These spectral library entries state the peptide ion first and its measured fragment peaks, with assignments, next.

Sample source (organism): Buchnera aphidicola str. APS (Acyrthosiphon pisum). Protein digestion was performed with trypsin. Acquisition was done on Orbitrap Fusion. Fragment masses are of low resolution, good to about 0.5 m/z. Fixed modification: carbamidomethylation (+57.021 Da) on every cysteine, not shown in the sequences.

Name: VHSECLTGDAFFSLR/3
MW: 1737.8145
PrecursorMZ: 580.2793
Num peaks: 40
120.14 813 immonium F
129.13 349
130.19 146
136.02 354
147.11 153
159.01 180
173.12 145
175.11 245 y1
185.16 329
199.17 357
200.19 194
213.07 163
227.14 186 b4++
228.11 165
237.23 181 b2
244.18 298
249.19 370
266.96 193
277.22 138
414.45 170 b7++
430.29 173
442.38 999
501.39 229
516.33 167
522.34 331 y4
571.88 140
597.58 135
609.54 197 b11++
613.29 177 b5
615.46 392
616.53 207
669.43 181 y5
671.57 411
705.95 153
726.50 172 b13++ or b6
740.43 240 y6
786.54 253
883.53 874
884.51 169
912.55 233 y8
Estimated confidence: almost certain

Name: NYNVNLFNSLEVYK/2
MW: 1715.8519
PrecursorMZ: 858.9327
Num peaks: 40
136.09 236 immonium Y
147.18 121 y1
183.13 141
185.20 179
186.16 150
200.11 124
211.18 136
228.13 999
229.13 122
233.10 130
250.06 337 a2
261.17 145 b2-NH3
266.16 158
278.10 523 b2
284.11 128
310.18 137 y2
341.27 120
375.18 183 b3-NH3
392.18 329 b3
393.19 139
431.24 121
538.29 116 y4
632.40 118
688.67 167
689.35 268
745.65 168
746.44 290
833.46 446
834.42 189
852.50 136 y7
853.58 122
946.56 264
999.60 324 y8
1000.59 147 y8 isotope
1093.60 302
1094.70 193
1226.69 189 y10
1227.65 141 y10 isotope
1376.78 311
1377.80 313
Estimated confidence: almost certain

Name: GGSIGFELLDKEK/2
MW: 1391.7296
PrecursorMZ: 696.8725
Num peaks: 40
199.25 133
202.19 175 b3
269.19 291
404.36 217 y3
447.38 173
513.86 357
519.38 201 y4 or b6
522.37 162
534.06 187
539.84 161 y9++
544.87 145
545.94 134
553.15 177
567.88 143
592.75 203
596.33 147
597.31 192
604.88 215
608.30 135
632.54 204 y5
662.50 153
672.99 172
674.16 133
682.09 150
703.72 138
709.36 208
743.74 174
745.54 297 y6
755.46 172
802.57 170
805.18 138
856.53 159 b9-H2O or y7-H2O
874.59 356 y7
875.62 219 y7 isotope
932.23 151
987.84 201
989.70 137 b10
1021.63 241 y8
1078.64 999 y9
1079.63 258 y9 isotope
Estimated confidence: almost certain

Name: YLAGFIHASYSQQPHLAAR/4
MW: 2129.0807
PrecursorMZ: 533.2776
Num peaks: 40
120.18 303 immonium F
129.22 245
136.07 999 immonium Y
137.04 110
147.11 153
173.16 166
175.16 110 y1
185.19 128
200.16 179
201.08 118
207.17 183
221.08 262
223.21 117
227.21 140
235.12 113
249.12 396 a2
277.22 146 b2
317.24 128 y3
332.86 160 y6++
334.28 202
361.27 114
430.38 151 y4
466.87 270
489.34 334 y13+++
524.24 134
567.44 125 y5
573.42 175
595.25 153 y16+++
617.46 324
618.62 405
656.58 128
664.52 439 y6
665.45 223
730.47 338
731.54 214
732.56 109
734.03 144
850.53 142
866.62 138
901.62 117
Estimated confidence: almost certain

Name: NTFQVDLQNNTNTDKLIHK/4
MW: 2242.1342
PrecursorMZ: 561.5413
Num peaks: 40
120.11 443 immonium F
129.17 622 y1-H2O
130.08 244
143.02 162
147.10 315 y1
171.08 319
199.19 812 y3++ or b2-NH3
200.17 181
201.21 318
216.09 271 b2
227.15 320
228.10 189
229.17 207
266.21 211 y2-H2O
276.15 205
284.21 230 y2
345.07 276
353.18 172 b6++
416.25 208
438.42 198
446.83 701
473.18 177 b4-H2O
491.25 239 b4
531.34 167
535.39 180 y9++
553.02 378
555.35 267
590.39 163 b5
640.57 192 y11-H2O++
649.55 438 y11++
692.52 166
696.52 219
704.73 396
705.45 467 b6
727.85 314
781.41 296
896.49 999
897.54 355
923.43 282
1009.60 215
Estimated confidence: almost certain